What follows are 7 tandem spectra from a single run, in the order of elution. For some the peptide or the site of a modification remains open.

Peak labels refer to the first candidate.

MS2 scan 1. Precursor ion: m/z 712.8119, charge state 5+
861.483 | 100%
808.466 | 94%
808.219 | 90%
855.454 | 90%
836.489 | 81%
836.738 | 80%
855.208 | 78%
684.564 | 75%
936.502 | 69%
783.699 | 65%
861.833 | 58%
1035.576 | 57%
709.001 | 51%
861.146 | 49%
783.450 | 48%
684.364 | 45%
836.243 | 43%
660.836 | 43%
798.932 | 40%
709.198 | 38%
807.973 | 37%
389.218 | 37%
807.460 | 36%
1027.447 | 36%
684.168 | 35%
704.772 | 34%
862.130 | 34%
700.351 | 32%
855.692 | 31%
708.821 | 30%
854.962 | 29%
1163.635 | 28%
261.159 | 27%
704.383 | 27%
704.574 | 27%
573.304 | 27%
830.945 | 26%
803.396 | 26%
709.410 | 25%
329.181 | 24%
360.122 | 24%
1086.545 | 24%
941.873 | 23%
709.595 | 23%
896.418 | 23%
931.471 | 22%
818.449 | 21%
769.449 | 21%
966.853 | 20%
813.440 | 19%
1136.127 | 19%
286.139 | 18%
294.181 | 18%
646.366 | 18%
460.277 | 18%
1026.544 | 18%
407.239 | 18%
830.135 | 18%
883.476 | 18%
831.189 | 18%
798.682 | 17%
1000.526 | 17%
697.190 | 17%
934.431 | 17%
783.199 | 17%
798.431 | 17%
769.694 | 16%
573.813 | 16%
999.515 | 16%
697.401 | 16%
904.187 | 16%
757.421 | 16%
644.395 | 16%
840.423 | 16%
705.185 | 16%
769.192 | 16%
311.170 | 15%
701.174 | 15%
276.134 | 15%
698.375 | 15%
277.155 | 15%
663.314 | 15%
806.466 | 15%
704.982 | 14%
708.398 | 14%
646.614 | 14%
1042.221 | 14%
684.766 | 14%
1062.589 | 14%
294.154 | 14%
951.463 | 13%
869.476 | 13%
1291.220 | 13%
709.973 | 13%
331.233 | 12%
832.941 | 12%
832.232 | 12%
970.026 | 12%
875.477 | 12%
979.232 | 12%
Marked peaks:
311.170,b3-H2O
329.181,b3
644.395,b12^2+
660.836,y11^2+
700.351,y6
708.398,y18^3+
709.410,b13-NH3^2+
757.421,y19^3+
813.440,y7
861.146,y22^3+
861.483,y22^3+ M+1
970.026,y16^2+
979.232,y25^3+
999.515,y8
1000.526,y8 M+1
1086.545,y9
1291.220,y22^2+
Likeliest peptide: NTIVGHILKPTIFALLLRVHPHSWLGHISMR isolated at M+3
Certainty: 90%

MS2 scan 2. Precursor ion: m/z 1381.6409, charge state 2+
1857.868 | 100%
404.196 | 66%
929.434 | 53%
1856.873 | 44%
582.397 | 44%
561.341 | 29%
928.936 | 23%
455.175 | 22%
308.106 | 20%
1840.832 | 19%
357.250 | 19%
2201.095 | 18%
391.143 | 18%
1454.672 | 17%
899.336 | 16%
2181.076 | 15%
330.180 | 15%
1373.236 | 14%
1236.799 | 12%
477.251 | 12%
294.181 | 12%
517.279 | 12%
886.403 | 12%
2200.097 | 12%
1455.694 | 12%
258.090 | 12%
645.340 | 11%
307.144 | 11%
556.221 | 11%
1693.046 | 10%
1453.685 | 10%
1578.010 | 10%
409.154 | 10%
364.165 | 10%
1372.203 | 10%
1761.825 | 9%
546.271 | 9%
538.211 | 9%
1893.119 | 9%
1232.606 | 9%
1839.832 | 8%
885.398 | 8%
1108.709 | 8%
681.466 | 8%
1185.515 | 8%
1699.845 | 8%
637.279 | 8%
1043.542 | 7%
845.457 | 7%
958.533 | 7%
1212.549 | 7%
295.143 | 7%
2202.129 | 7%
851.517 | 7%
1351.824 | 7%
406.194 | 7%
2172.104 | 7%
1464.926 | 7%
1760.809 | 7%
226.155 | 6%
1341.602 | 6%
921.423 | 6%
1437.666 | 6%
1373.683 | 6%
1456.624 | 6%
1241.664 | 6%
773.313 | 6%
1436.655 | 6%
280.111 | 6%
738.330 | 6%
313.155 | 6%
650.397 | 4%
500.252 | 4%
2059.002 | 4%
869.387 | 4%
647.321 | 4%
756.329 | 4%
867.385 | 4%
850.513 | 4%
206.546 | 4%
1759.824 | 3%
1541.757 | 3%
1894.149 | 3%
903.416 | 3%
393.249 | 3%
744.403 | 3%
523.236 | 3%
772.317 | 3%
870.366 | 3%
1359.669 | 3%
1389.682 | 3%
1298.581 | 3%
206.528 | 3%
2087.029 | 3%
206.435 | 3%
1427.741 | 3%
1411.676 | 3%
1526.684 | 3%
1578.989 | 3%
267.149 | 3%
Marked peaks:
267.149,a2
295.143,b2
307.144,y2
391.143,int(C(cam)FT-H2O)
404.196,y3
409.154,int(C(cam)FT)
455.175,b3
500.252,y4-NH3
517.279,y4
556.221,int(FC(cam)FT)
645.340,y5
744.403,y6
772.317,b6-H2O
845.457,y7
885.398,b7-H2O
886.403,b7-H2O M+1
903.416,b7
928.936,y16^2+
929.434,y16^2+ M+1
958.533,y8
1759.824,y15
1839.832,y16-NH3
1840.832,y16-NH3 M+1
1856.873,y16
1857.868,y16 M+1
Likeliest peptide: FFC(cam)FTSLPPC(cam)NSNNDLTVQLPC(cam)K isolated at M+3
Certainty: 45%
Runners-up: FFC(cam)FTSLPPC(cam)NSN(deam)NDLTVQLPC(cam)K isolated at M+2 - 25%; FFC(cam)FTSLPPC(cam)NSNN(deam)DLTVQLPC(cam)K isolated at M+2 - 25%

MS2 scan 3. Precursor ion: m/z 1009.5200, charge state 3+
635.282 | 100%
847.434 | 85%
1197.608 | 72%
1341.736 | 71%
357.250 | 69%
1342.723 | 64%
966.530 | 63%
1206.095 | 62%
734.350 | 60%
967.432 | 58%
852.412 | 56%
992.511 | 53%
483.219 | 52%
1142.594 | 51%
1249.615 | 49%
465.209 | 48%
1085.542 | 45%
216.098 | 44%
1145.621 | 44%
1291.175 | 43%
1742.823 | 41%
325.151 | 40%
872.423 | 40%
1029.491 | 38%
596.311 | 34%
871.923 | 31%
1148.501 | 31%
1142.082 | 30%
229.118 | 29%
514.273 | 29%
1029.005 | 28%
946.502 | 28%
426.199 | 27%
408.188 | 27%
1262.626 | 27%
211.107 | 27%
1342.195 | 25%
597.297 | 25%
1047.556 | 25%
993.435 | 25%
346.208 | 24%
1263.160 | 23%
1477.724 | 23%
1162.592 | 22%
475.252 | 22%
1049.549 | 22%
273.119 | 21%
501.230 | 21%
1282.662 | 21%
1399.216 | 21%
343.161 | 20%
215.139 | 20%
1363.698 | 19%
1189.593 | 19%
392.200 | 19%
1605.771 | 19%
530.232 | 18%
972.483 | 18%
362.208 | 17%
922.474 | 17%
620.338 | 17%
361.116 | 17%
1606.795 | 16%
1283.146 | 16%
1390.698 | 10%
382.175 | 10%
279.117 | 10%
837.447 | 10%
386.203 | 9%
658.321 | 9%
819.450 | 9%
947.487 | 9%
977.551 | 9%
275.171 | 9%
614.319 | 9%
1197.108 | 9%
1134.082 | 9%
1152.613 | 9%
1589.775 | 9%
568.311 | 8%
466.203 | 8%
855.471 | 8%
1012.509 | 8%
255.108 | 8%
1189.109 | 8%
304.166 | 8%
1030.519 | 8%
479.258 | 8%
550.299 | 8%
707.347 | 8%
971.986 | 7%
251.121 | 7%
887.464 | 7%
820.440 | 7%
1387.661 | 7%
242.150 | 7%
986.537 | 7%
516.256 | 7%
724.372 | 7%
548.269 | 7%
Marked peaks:
211.107,b2-H2O
216.098,int(NT)
229.118,b2
242.150,int(IQ)
255.108,int(NTG-H2O)
273.119,int(NTG)
275.171,y2
325.151,b3-H2O
343.161,b3
346.208,y3
361.116,int(C(cam)EA)
386.203,int(NTGI)
426.199,b4-H2O
475.252,y4
483.219,b5-H2O
501.230,b5
596.311,b6-H2O
597.297,b6-NH3
614.319,b6
635.282,y5
724.372,b7-H2O
734.350,y6
837.447,b8-H2O
847.434,y7
855.471,b8
871.923,y15^2+
872.423,y15^2+ M+1
946.502,y8
971.986,y17^2+
972.483,y17^2+ M+1
1029.005,y18^2+
1030.519,y9-NH3
1047.556,y9
1085.542,y19^2+
1142.082,y20^2+
1142.594,y20^2+ M+1
1162.592,y10
1197.108,y21-H2O^2+
1197.608,y21-NH3^2+
1249.615,y11
1282.662,y23-NH3^2+
1291.175,y23^2+
1477.724,y13
1605.771,y14
1742.823,y15
Likeliest peptide: EVNTGIQLLNTVHQDLSDTVLVC(cam)EAQK isolated at M+2
Certainty: 99%

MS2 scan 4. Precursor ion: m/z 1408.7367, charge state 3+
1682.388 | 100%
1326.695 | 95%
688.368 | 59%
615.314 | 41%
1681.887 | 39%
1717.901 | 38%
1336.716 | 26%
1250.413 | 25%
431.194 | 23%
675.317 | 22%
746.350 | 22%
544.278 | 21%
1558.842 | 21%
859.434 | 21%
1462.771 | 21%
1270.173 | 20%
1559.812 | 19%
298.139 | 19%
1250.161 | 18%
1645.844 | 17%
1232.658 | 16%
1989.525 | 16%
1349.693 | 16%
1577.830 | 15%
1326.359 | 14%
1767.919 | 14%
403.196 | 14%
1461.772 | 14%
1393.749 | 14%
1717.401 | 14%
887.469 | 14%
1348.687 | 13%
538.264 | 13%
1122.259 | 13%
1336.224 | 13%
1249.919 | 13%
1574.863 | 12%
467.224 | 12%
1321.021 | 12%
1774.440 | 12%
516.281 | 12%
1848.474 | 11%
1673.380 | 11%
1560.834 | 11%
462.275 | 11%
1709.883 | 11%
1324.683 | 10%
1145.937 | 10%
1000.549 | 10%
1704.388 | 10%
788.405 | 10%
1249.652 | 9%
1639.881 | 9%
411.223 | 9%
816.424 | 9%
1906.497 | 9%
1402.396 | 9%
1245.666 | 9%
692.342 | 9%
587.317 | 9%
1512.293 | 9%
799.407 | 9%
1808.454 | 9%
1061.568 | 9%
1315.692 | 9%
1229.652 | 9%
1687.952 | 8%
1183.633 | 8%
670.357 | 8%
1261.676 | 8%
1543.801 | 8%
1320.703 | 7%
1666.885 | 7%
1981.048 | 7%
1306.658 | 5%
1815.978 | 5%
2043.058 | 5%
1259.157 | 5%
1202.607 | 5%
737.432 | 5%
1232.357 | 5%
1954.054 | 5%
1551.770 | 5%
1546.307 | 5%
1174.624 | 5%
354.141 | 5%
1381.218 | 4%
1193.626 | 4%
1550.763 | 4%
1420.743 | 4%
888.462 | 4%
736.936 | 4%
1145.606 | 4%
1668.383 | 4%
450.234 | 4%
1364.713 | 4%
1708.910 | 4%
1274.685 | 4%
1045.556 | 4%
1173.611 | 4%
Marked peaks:
298.139,int(PEA)
411.223,int(APIE)
431.194,int(PADF)
462.275,y4
544.278,int(PADFL)
615.314,int(PADFLA)
670.357,y6-H2O
675.317,b6
688.368,y6
788.405,b7
799.407,y7-NH3
816.424,y7
859.434,b8
887.469,y8
1000.549,y9
1045.556,y18^2+
1261.676,y11
1324.683,b24^2+
1326.695,y36^3+
1336.716,y24^2+
1348.687,y12
1349.693,y12 M+1
1381.218,b25^2+
1393.749,y25^2+
1402.396,p-NH3^3+
1461.772,y13
1462.771,y13 M+1
1550.763,b14
1551.770,b14 M+1
1574.863,y14
1668.383,b30^2+
1673.380,y30-H2O^2+
1682.388,y30^2+
1687.952,y15
1708.910,y31-H2O^2+
1717.901,y31^2+
1767.919,b32^2+
1774.440,y32^2+
1815.978,y16
1981.048,y36-NH3^2+
1989.525,y36^2+
Likeliest peptide: MIPADFLAPIETHNPISN(deam)GLHHQILLSNFLAQPEALMK isolated at M+2
Certainty: 80%
Runners-up: MIPADFLAPIETHN(deam)PISNGLHHQILLSNFLAQPEALMK isolated at M+2 - 5%

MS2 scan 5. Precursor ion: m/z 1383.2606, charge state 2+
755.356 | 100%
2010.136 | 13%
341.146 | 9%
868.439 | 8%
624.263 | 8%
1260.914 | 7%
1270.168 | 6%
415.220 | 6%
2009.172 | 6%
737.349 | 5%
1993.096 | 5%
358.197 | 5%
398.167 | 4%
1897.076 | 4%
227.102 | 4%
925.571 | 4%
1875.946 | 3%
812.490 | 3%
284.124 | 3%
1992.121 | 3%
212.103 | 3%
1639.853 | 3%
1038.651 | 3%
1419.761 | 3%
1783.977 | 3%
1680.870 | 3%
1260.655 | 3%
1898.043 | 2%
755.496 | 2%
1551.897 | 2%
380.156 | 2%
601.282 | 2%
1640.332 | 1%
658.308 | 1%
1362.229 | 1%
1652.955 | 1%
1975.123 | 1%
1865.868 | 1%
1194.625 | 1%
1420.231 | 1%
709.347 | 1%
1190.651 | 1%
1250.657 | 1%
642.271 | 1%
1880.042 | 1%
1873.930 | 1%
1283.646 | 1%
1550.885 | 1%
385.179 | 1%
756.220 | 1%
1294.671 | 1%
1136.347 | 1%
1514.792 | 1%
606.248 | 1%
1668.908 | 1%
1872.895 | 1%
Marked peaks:
212.103,int(PGG)
227.102,int(PE)
284.124,int(EGP)
341.146,int(PGGE)
358.197,y3
398.167,int(PGGEG)
415.220,y4
601.282,y6
658.308,y7
737.349,y8-H2O
755.356,y8
812.490,b7
868.439,y9
925.571,b8
1038.651,b9
1551.897,b14
1652.955,b15
1783.977,b16
1880.042,b17-NH3
1897.076,b17
1992.121,b18-H2O
1993.096,b18-NH3
2010.136,b18
Likeliest peptide: ITKLDQILLN(deam)GNNITMLIPGGEGPEI isolated at M+1
Certainty: 65%
Runners-up: ITKLDQILLNGN(deam)NITMLIPGGEGPEI isolated at M+1 - 10%; ITKLDQILLNGNN(deam)ITMLIPGGEGPEI isolated at M+1 - 10%

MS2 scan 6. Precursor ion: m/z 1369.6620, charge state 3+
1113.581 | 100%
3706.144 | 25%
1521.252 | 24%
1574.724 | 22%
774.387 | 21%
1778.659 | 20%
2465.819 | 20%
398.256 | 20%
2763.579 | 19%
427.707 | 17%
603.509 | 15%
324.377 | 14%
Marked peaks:
774.387,y7
1113.581,y10
1574.724,y14
Likeliest peptide: DTPEEIIQQLFNVANYNNIAENMGC(cam)LPELDNPLSTK isolated at M+2
Certainty: 50%

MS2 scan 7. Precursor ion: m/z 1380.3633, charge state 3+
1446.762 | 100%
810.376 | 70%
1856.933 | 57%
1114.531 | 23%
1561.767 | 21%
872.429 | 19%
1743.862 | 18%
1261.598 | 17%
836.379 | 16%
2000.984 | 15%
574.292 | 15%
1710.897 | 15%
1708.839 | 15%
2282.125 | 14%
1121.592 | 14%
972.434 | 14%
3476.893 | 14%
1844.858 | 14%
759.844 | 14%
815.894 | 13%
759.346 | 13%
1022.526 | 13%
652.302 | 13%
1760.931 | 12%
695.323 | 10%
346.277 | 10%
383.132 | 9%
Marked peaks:
652.302,y6
695.323,b13^2+
759.346,b14^2+
759.844,b14^2+ M+1
810.376,y8
815.894,b15^2+
872.429,b16^2+
972.434,b9
1022.526,y10
1114.531,b11
1121.592,y11
1261.598,b12
1446.762,y14
1561.767,y15
1708.839,y16
1743.862,b16
1856.933,b17
2000.984,y18
2282.125,y21
Likeliest peptide: SHIGDADYIAAFQQILLPIAYEFDPDIVLVSAGFDSAR isolated at M+1
Certainty: 90%

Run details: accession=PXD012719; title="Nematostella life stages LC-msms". Species sampled: Nematostella vectensis. Digestion: trypsin. Data were collected with HCD fragmentation on Q Exactive.